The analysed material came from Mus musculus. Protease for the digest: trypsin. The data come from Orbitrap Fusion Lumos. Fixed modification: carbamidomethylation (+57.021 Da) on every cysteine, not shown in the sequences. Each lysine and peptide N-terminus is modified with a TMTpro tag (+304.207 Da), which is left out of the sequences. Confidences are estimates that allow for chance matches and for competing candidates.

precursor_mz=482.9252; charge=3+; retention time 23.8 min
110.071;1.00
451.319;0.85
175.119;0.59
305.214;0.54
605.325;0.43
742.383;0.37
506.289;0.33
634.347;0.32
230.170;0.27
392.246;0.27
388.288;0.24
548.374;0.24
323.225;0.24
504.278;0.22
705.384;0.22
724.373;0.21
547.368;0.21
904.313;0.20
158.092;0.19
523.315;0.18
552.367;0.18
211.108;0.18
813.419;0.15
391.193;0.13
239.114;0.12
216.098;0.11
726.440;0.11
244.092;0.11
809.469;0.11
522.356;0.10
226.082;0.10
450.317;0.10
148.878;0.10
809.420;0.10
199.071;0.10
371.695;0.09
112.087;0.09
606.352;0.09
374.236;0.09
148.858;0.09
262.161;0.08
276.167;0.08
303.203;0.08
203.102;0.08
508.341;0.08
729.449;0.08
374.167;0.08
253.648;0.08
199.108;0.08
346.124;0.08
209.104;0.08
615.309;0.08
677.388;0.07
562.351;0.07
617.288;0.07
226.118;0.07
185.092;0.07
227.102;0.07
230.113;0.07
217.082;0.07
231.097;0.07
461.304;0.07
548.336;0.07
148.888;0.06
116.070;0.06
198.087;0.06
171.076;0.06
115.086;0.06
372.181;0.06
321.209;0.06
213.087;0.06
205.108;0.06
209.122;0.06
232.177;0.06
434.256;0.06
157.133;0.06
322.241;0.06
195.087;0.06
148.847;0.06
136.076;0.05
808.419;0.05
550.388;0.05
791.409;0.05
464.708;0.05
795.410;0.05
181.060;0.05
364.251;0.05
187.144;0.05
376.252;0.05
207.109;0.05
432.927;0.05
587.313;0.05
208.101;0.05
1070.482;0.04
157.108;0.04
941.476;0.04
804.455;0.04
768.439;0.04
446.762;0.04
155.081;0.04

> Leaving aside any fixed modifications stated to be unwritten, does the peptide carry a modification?
No, none.

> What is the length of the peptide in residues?
Length: 10 residues.

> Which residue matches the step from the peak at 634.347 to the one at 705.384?
Difference 71.037, in line with alanine (A) (residue mass 71.037).

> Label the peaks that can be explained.
175.119 [y1], 391.193 [y3], 504.278 [y4], 605.325 [y5], 742.383 [y6], 371.695 [y6(2+)], 813.419 [y7], 941.476 [y8], 392.246 [b1], 506.289 [b2], 634.347 [b3], 705.384 [b4], 157.108 [y1-H2O], 158.092 [y1-NH3], 374.167 [y3-NH3], 587.313 [y5-H2O], 724.373 [y6-H2O], 795.410 [y7-H2O], 364.251 [a1], 606.352 [a3], 677.388 [a4], 110.071 [Imm-H], 112.087 [Imm-R-NH3], 305.214 [cleaved tag]

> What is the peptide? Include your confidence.
SNQAHTLSER (confidence 99%)

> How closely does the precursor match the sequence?
From the calculated m/z, 482.9255, an error of -0.7 ppm follows.

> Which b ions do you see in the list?
b1, b2, b3 and b4.

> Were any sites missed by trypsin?
No, none.